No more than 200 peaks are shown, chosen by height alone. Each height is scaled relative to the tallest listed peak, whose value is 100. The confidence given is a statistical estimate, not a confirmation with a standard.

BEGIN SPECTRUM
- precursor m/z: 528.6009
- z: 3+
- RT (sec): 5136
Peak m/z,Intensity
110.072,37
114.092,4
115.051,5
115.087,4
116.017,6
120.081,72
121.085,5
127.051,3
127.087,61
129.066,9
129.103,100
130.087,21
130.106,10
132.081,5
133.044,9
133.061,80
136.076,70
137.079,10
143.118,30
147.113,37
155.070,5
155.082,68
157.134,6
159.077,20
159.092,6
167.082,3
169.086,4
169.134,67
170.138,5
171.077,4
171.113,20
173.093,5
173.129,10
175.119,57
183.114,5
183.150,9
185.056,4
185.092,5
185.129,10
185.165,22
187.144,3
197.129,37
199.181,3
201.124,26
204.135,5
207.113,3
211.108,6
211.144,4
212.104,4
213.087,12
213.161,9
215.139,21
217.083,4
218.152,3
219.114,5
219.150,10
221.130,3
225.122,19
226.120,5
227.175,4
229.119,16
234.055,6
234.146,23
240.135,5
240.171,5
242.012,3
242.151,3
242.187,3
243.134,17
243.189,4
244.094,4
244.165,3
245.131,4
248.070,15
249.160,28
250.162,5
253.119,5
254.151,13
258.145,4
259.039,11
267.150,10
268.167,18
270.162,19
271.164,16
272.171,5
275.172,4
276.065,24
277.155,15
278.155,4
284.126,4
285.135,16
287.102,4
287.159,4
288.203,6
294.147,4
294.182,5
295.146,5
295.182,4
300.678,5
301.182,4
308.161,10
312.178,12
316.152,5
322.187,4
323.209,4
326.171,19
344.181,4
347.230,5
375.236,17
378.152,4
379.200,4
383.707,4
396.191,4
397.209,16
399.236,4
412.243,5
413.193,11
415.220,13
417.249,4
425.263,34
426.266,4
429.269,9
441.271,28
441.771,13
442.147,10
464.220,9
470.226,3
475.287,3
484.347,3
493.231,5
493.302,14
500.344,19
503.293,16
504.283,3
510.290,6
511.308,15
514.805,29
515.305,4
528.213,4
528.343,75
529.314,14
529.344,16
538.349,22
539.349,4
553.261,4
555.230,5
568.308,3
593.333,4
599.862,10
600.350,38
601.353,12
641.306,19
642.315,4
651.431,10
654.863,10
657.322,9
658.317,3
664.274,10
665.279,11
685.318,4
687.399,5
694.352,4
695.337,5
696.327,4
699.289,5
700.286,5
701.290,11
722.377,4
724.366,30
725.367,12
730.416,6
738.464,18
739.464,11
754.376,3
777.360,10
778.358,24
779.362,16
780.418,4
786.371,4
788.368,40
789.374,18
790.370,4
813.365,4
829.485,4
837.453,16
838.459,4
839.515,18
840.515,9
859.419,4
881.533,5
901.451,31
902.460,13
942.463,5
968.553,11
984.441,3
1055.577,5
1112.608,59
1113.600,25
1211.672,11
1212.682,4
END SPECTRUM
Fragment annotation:
175.12  y1
312.18  y2
425.26  y3
538.35  y4
651.43  y5
738.46  y6
839.52  y7
968.55  y8
1055.58  y9
1112.61  y10
1211.67  y11
654.86  y12++
276.07  b2
248.07  a2
110.07  imm H
133.04  imm C(cam)
426.27  y3 iso1
539.35  y4 iso1
739.46  y6 iso1
840.52  y7 iso1
1212.68  y11 iso1
Ranked matches:
- DC(cam)PVGSETSLIIHR (very strong, 99%)
Theoretical neutral mass: 1582.7773 Da | Precursor mass error: +2.2 ppm | Intensity explained: 15% | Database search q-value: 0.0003 | Observed mass: 1582.781 Da | Stretches of unproven order: D1-C2

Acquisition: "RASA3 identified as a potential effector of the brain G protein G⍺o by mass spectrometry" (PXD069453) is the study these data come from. The analysed material came from Mus musculus. Sample details: material: whole brain lysate immunoprecipitate; treatment: control IgG IP; extract: gel plug in-gel tryptic digest. The protein sample was treated with trypsin for digestion. Which instrument? Q Exactive Plus.